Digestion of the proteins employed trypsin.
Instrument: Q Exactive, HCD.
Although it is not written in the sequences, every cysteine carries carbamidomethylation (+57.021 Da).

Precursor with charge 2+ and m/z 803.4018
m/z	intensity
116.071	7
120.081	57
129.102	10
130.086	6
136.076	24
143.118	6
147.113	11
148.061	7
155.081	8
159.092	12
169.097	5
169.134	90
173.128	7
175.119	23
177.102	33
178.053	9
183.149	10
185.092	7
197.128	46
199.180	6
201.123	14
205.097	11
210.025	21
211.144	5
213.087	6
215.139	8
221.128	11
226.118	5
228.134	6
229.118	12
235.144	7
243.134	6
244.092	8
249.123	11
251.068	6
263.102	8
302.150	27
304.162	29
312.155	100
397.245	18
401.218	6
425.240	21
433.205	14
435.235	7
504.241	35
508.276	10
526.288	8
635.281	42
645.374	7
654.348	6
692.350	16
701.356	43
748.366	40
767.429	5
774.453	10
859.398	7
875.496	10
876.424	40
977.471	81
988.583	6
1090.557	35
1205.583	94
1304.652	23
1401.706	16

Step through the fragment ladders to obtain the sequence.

The precursor's neutral mass is 1604.789 Da, given m/z 803.4018 and charge 2+.

y-ion ladder, read starting at the C-terminus, from H2O plus a proton (19.018):
y1 175.119: +156.101 = R
y2 304.162: +129.043 = E
y3 433.205: +129.043 = E
y4 504.241: +71.036 = A
y5 635.281: +131.040 = M
y6 748.366: +113.085 = L/I
y7 876.424: +128.058 = Q
y8 977.471: +101.047 = T
y9 1090.557: +113.086 = L/I
y10 1205.583: +115.026 = D
y11 1304.652: +99.069 = V
y12 1401.706: +97.054 = P
How far from the last y ion to MH+? 204.09 = a gap that could be F + G

Series: b; read from: N-terminus; start: a proton (1.007):
b2 205.097: +204.090 = a gap that could be F + G
b3 302.150: +97.053 = P
b4 401.218: +99.068 = V

Result: {204.090}PVDLTQLMAEER, incomplete where a mass is shown. Each L may be isoleucine.

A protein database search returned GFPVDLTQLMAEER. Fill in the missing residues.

GF weighs 204.090, for the gap of 204.090.
Total: 1604.787 Da calculated, 1604.789 Da from the precursor.

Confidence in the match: 0.99
Assignments: {"175.119": "y1", "304.162": "y2", "433.205": "y3", "504.241": "y4", "635.281": "y5", "748.366": "y6", "876.424": "y7", "977.471": "y8", "1090.557": "y9", "1205.583": "y10", "1304.652": "y11", "1401.706": "y12", "701.356": "y12(2+)", "205.097": "b2", "302.150": "b3", "401.218": "b4", "859.398": "y7-NH3", "692.350": "y12-H2O(2+)", "177.102": "a2", "169.134": "internal PV-CO", "197.128": "internal PV", "201.123": "internal DL-CO", "215.139": "internal LT", "229.118": "internal DL", "312.155": "internal PVD", "425.240": "internal PVDL", "526.288": "internal PVDLT", "654.348": "internal PVDLTQ", "120.081": "imm. F"}